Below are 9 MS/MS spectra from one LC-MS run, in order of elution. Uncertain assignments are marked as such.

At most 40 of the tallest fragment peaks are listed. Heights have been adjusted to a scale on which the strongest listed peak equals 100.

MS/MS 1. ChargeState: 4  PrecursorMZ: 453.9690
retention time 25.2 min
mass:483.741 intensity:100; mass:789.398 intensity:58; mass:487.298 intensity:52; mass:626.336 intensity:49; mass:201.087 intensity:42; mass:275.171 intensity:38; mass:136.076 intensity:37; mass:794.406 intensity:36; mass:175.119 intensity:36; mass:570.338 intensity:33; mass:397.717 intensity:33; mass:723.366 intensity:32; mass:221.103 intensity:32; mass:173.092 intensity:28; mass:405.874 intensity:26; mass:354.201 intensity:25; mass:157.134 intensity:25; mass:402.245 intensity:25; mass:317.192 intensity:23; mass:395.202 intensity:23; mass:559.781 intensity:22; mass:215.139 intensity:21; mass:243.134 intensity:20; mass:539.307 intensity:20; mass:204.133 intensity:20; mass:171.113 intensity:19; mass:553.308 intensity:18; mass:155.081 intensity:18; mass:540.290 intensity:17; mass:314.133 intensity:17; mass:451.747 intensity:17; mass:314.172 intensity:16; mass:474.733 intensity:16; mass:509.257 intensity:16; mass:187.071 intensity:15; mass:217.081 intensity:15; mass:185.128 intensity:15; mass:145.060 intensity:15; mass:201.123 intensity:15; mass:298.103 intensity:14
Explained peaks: -
Peptide call: unknown

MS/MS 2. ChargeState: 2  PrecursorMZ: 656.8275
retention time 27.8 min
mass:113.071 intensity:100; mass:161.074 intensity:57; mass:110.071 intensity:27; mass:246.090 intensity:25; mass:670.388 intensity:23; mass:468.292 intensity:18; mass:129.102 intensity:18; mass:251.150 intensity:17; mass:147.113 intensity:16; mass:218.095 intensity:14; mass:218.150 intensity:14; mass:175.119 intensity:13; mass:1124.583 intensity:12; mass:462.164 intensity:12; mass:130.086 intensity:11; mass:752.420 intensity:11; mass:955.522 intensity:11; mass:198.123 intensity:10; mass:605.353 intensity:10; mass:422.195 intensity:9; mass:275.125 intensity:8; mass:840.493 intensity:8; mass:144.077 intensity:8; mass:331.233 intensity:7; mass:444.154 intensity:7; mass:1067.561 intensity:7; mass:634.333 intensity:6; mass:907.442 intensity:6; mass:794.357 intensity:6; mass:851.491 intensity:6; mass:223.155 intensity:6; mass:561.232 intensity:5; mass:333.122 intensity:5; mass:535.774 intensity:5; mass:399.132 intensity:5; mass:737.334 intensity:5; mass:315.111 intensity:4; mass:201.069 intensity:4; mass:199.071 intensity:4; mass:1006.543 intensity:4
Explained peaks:
ion	m/z
y1 +K	147.11
y2 +A	218.15
y3 +L	331.23
y4 +H	468.29
y5 +H	605.35
y6 +F	752.42
y7 +V	851.49
y9 +SE	1067.56
y10 +G	1124.58
b2 +(+57.02)-MG	246.09
b3 +S	333.12
b4 +E	462.16
b5 +V	561.23
y1-H2O	129.10
y1-NH3	130.09
b3-H2O	315.11
b4-H2O	444.15
a1	161.07
a2	218.10
HL-CO internal	223.16
HL internal	251.15
HH internal	275.13
FHH internal	422.20
imm H	110.07
Peptide call: (+57.02)-MGSEVFHHLAK (prob. 85%)
Mods: carbamidomethylation on the N-terminus
Bonds covered: 10 of 10

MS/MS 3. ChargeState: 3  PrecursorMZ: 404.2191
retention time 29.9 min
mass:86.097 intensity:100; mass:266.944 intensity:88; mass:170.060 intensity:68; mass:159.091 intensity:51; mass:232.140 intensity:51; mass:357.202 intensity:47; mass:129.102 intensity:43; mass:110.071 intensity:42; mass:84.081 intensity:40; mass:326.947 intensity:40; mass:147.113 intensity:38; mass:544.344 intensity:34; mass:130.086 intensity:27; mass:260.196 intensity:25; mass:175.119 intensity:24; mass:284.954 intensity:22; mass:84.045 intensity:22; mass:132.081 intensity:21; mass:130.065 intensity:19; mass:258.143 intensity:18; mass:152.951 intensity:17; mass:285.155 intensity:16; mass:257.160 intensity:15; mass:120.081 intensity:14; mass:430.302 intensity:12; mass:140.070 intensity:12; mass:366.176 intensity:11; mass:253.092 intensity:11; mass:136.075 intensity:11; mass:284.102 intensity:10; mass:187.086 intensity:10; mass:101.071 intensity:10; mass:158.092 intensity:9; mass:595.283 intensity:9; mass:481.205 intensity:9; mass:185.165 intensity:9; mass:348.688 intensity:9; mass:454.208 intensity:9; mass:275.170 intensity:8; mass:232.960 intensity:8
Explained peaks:
ion	m/z
y1 +K	147.11
y2 +Q	275.17
y1-H2O	129.10
y1-NH3	130.09
y2-H2O	257.16
y2-NH3	258.14
y3-NH3++	187.09
a1	101.07
IDH internal	366.18
DHLN(+0.98) internal	481.21
imm Q-NH3	84.05
imm K-NH3	84.08
imm L/I	86.10
imm H	110.07
Peptide call: QTLIDHLN(+0.98)QK (prob. 30%) or Q(+0.98)TLIDHLNQK (prob. 5%)

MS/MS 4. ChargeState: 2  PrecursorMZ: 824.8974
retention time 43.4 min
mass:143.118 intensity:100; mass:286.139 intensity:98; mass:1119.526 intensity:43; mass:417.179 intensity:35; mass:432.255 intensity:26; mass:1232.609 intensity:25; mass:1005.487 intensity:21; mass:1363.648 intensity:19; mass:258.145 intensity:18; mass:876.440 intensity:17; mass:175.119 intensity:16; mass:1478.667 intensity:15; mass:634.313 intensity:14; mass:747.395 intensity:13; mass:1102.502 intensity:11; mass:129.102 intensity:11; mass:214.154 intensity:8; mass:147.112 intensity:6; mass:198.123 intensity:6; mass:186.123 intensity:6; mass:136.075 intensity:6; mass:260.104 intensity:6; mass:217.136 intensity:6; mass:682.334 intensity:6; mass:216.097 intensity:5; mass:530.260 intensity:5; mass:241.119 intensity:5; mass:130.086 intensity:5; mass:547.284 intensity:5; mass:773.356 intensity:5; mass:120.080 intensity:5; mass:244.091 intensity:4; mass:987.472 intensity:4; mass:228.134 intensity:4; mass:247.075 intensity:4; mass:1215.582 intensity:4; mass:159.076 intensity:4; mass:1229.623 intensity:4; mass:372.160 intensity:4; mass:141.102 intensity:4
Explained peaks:
ion	m/z
y1 +R	175.12
y3 +KE	432.26
y4 +D	547.28
y5 +S	634.31
y6 +L	747.40
y7 +E	876.44
y8 +E	1005.49
y9 +N	1119.53
y10 +L	1232.61
y11 +M	1363.65
y11++	682.33
y12 +D	1478.67
b2 +(+57.02)-LD	286.14
b3 +M	417.18
b4 +L	530.26
b6 +NE	773.36
b9 +ELS	1102.50
y8-H2O	987.47
y10-NH3	1215.58
a1	143.12
a2	258.15
NE-CO internal	216.10
LN internal	228.13
NE internal	244.09
DM internal	247.08
Peptide call: (+57.02)-LDMLNEELSDKER (prob. 85%)
Mods: carbamidomethylation on the N-terminus
Bonds covered: 11 of 12

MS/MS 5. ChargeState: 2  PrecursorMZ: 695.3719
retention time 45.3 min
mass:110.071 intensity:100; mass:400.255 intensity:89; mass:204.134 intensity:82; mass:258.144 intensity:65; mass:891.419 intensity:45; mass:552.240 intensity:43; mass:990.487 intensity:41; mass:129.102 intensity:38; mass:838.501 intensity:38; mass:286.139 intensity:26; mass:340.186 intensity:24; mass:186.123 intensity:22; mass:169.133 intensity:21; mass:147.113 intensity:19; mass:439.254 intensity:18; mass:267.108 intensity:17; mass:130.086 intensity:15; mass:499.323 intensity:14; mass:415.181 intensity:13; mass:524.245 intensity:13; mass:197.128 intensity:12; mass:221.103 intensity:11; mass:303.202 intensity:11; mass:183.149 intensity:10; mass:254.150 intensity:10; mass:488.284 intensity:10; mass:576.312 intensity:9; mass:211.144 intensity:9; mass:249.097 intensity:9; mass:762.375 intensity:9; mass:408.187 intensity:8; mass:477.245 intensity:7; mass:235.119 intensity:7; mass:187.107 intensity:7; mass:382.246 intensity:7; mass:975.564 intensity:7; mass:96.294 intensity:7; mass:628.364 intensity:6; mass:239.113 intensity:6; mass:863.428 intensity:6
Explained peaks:
ion	m/z
y1 +K	147.11
y2 +G	204.13
y3 +V	303.20
y4 +P	400.26
y5 +V	499.32
y6 +E	628.36
y8 +PI	838.50
y9 +H	975.56
y9++	488.28
b2 +(+57.02)-DL	286.14
b3 +E	415.18
b4 +H	552.24
b6 +PI	762.38
b7 +E	891.42
b8 +V	990.49
y1-H2O	129.10
y1-NH3	130.09
y2-H2O	186.12
y2-NH3	187.11
y4-H2O	382.25
a2	258.14
a4	524.25
a7	863.43
VP-CO internal	169.13
PI-CO internal	183.15
VP internal	197.13
PI internal	211.14
HP internal	235.12
EH-CO internal	239.11
EH-H2O internal	249.10
PVG internal	254.15
EH internal	267.11
PIE internal	340.19
PIEV internal	439.25
LEHP internal	477.25
imm H	110.07
Peptide call: (+57.02)-DLEHPIEVPVGK (prob. 70%)

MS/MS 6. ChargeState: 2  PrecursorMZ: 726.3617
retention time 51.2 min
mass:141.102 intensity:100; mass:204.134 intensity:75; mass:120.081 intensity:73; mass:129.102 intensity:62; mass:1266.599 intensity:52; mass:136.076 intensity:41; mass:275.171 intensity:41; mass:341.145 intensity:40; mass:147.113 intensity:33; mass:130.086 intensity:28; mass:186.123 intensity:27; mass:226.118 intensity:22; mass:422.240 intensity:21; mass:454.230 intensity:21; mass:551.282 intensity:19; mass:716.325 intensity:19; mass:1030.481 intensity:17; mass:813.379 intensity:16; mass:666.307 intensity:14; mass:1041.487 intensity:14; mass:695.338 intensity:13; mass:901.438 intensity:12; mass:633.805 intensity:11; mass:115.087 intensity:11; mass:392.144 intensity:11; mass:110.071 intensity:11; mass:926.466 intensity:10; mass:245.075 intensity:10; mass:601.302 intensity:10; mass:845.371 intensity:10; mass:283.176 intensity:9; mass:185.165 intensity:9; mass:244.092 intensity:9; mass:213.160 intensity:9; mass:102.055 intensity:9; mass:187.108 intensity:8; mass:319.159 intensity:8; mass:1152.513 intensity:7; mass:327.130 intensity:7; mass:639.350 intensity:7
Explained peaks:
ion	m/z
y1 +K	147.11
y2 +G	204.13
y3 +A	275.17
y4 +F	422.24
y5 +E	551.28
y6 +D	666.31
y7 +F	813.38
y8 +L	926.47
y9 +D	1041.49
y11 +PQ	1266.60
y11++	633.81
b1 +(+57.02)-K	186.12
b2 +P	283.18
b5 +QDL	639.35
b7 +FD	901.44
b8 +E	1030.48
y1-H2O	129.10
y1-NH3	130.09
y2-NH3	187.11
y10-NH3	1152.51
PQ internal	226.12
QD internal	244.09
DE internal	245.08
PQD internal	341.15
FDE internal	392.14
PQDL internal	454.23
PQDLF internal	601.30
PQDLFD internal	716.33
imm E	102.06
imm F	120.08
Peptide call: (+57.02)-KPQDLFDEFAGK (prob. 80%) or K(+57.02)PQDLFDEFAGK (prob. 10%)

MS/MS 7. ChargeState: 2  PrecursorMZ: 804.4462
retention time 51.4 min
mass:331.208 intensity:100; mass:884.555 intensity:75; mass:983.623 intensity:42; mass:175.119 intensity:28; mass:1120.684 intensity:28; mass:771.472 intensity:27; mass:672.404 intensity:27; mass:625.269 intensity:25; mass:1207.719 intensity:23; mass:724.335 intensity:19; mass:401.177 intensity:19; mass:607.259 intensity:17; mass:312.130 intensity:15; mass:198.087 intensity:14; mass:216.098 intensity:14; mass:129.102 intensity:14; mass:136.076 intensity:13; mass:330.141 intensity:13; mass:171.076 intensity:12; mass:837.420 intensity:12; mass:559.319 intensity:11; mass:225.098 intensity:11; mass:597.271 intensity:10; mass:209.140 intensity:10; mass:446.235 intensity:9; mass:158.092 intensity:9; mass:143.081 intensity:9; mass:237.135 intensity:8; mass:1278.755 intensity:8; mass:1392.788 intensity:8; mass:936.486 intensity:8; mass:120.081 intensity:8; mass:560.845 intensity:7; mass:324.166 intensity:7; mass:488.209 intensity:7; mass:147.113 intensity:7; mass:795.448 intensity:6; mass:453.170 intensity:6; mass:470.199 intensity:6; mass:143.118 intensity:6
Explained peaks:
ion	m/z
y1 +R	175.12
y3 +GV	331.21
y4 +D	446.24
y5 +I	559.32
y6 +L	672.40
y7 +V	771.47
y8 +L	884.56
y9 +V	983.62
y10 +H	1120.68
y10++	560.85
y11 +S	1207.72
y12 +A	1278.76
y13 +N	1392.79
b2 +(+57.02)-GT	216.10
b3 +N	330.14
b4 +A	401.18
b5 +S	488.21
b6 +H	625.27
b7 +V	724.34
b8 +L	837.42
b9 +V	936.49
y1-NH3	158.09
b2-H2O	198.09
b3-H2O	312.13
b5-H2O	470.20
b6-H2O	607.26
a6	597.27
parent-H2O++	795.45
HV-CO internal	209.14
SH internal	225.10
HV internal	237.14
SHV internal	324.17
Peptide call: (+57.02)-GTNASHVLVLIDGVR (prob. 75%)

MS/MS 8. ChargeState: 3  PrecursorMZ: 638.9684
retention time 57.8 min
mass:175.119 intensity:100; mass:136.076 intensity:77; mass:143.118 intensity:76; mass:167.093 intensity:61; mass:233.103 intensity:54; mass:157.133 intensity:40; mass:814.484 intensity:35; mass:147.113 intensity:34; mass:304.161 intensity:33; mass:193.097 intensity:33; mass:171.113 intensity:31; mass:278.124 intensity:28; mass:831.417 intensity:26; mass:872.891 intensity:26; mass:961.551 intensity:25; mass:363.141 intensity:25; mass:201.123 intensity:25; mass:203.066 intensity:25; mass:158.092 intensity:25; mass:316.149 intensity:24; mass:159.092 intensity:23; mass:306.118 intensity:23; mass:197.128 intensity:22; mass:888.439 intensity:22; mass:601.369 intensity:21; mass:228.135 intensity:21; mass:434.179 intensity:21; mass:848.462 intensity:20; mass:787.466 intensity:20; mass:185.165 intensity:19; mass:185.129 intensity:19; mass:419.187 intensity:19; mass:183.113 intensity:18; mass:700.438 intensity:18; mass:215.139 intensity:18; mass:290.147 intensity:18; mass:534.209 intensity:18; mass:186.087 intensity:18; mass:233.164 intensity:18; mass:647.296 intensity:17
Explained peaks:
ion	m/z
y1 +R	175.12
y2 +D	290.15
y3 +E	419.19
y4 +D	534.21
y5 +I	647.30
y7 +LA	831.42
y8 +G	888.44
b2 +(+57.02)-GL	228.14
y1-NH3	158.09
Peptide call: (+57.02)-GLADDDHFVGLAIDEDR (prob. 35%) or GLADDDH(+57.02)FVGLAIDEDR (prob. 25%)

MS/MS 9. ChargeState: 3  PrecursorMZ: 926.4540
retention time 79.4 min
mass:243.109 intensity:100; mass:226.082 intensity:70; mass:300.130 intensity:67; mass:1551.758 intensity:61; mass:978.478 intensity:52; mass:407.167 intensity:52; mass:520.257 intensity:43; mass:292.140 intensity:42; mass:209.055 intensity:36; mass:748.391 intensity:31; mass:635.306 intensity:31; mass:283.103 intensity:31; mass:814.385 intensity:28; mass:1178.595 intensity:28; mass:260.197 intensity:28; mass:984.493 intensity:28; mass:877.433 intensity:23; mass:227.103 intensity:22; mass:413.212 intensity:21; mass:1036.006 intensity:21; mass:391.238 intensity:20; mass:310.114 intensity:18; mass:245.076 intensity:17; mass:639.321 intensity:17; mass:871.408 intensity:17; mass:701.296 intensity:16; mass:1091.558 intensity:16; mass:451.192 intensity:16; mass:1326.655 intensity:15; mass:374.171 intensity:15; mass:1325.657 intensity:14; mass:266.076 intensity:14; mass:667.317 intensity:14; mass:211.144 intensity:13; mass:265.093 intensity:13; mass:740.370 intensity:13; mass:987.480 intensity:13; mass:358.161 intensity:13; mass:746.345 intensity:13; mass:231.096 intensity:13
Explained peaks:
ion	m/z
y2 +LK	260.20
y3 +M	391.24
y5 +DE	635.31
y6 +I	748.39
y7 +E	877.43
y8 +T	978.48
y9 +L	1091.56
y10 +S	1178.60
y11 +F	1325.66
y13 +PE	1551.76
y16++ +H(+57.02)DL	987.48
y17++ +P	1036.01
b2 +NQ	243.11
b3 +G	300.13
b4 +L	413.21
b2-NH3	226.08
b3-NH3	283.10
LP internal	211.14
PE internal	227.10
TE internal	231.10
DE internal	245.08
PH(+57.02) internal	292.14
H(+57.02)D internal	310.11
EID internal	358.16
PEF internal	374.17
PH(+57.02)D internal	407.17
PH(+57.02)DLPE internal	746.35
y11 M+1	1326.66
Peptide call: NQGLFFPH(+57.02)DLPEFSLTEIDEMLK (prob. 65%) or NQGLFFPHD(+57.02)LPEFSLTEIDEMLK (prob. 10%)

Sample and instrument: The analysed material came from Escherichia coli. Protein digestion was performed with trypsin. Instrument = Q Exactive; fragmentation = HCD.